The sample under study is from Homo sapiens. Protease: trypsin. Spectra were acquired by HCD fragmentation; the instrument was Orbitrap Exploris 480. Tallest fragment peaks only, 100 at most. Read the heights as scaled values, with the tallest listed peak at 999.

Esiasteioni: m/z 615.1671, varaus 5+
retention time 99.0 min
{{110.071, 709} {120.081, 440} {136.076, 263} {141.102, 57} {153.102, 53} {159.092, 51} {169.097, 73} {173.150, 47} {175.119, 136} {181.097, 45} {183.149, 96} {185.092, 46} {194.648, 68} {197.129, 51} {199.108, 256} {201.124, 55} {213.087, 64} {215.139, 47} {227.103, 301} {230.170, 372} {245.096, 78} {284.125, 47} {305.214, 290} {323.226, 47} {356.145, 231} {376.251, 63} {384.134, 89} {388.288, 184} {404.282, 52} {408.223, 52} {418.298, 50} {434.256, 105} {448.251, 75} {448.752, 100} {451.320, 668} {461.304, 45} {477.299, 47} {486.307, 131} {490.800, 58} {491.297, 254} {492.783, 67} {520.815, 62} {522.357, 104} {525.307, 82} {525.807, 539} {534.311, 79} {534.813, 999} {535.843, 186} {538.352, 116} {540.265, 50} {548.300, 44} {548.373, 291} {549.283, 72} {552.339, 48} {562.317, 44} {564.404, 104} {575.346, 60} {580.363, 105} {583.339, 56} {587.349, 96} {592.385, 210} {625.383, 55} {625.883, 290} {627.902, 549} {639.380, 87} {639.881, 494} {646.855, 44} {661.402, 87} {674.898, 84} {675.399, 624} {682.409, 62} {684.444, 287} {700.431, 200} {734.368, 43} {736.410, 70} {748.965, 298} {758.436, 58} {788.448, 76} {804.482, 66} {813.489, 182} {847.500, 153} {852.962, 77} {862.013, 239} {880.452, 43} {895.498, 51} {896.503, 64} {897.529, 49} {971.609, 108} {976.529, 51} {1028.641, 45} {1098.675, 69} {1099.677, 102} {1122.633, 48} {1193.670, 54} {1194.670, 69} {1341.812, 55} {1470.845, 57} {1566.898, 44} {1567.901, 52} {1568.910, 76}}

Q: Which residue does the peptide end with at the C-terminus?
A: K, lysine.

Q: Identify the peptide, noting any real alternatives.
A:
  [TMTpro]-EDK[TMTpro]SPIAPEELALVHNLRK[TMTpro] (0.99)

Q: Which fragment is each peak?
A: y(1) at 451.320, y(5) at 971.609, y(5)(2+) at 486.307, y(6)(2+) at 535.843, y(7)(2+) at 592.385, y(8)(2+) at 627.902, y(9)(2+) at 684.444, y(10)(2+) at 748.965, y(11)(2+) at 813.489, y(12)(2+) at 862.013, y(13)(2+) at 897.529, b(1) at 434.256, b(2) at 549.283, b(3)(2+) at 491.297, b(4)(2+) at 534.813, b(5)(2+) at 583.339, b(6)(2+) at 639.881, b(7)(2+) at 675.399, b(9)(2+) at 788.448, b(10)(2+) at 852.962, y(11)-H2O(2+) at 804.482, b(4)-H2O(2+) at 525.807, internal AP-CO at 141.102, internal AP at 169.097, internal SP at 185.092, internal PE-CO at 199.108, internal PE at 227.103, internal PEE at 356.145, internal PEELA at 540.265, immonium H at 110.071, intact tag at 305.214

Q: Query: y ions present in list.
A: y1, y5, y6, y7, y8, y9, y10, y11, y12 and y13.